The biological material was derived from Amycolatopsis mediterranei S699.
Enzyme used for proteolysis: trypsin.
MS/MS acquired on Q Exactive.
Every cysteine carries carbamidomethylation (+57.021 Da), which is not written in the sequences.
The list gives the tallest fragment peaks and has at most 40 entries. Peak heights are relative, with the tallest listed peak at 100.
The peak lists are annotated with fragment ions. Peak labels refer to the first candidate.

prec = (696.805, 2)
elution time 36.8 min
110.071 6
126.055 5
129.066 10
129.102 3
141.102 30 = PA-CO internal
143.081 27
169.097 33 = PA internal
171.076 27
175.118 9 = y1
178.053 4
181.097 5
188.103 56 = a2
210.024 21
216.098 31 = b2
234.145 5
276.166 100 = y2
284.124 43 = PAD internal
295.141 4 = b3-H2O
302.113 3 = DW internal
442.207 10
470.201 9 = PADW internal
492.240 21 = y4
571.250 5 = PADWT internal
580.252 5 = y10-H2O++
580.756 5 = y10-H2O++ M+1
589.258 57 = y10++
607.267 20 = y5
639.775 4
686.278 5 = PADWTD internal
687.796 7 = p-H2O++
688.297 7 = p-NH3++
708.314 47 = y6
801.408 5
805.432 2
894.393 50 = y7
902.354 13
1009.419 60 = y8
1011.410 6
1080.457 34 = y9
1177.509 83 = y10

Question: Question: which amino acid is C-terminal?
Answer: R = arginine.

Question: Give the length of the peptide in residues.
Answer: Its length is 12 residues.

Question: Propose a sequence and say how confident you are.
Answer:
1) NTPADWTDTDTR (near certain)

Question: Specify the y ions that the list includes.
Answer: y1, y2, y4, y5, y6, y7, y8, y9 and y10.

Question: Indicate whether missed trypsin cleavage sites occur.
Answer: None present.